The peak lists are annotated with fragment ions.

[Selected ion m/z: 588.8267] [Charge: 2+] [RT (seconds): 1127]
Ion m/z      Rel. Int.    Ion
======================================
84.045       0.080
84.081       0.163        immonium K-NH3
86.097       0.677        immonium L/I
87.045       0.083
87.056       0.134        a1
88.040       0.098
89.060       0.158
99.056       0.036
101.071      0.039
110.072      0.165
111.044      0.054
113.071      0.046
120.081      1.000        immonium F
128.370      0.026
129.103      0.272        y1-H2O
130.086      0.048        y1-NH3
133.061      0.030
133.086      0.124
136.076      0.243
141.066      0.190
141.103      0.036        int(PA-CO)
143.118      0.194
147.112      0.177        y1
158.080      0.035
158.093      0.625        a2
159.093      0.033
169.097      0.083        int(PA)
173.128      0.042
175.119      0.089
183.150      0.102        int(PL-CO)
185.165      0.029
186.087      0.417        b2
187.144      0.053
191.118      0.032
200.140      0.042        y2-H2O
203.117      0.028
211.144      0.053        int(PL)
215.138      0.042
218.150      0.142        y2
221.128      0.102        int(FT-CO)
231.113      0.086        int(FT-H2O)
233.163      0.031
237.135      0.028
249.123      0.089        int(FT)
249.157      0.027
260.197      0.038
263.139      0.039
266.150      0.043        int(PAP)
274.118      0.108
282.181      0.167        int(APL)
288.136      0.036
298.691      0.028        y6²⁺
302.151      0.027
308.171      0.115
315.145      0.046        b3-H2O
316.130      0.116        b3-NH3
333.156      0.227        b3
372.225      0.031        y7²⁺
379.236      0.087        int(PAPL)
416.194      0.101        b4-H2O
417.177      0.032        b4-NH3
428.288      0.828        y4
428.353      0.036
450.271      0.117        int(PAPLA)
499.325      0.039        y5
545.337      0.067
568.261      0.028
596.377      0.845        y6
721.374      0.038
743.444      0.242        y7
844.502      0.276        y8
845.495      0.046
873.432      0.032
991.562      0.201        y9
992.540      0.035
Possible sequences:
1. NAFTFPAPLAK [0.90]
Chemical formula: C57H85N13O14
Calculated monoisotopic mass: 1175.6339 Da
Bonds covered: 8 of 10
Measured neutral mass: 1175.639 Da
Order taken from the database: N1-A2, P8-L9

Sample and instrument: Experimental condition: organism: Anoplocephala perfoliata; material: excretory-secretory products (culture supernatant of adult worms); medium: supplemented DMEM; time: 5 h in vitro maintenance. The protease here was trypsin. Instrument = Q Exactive HF.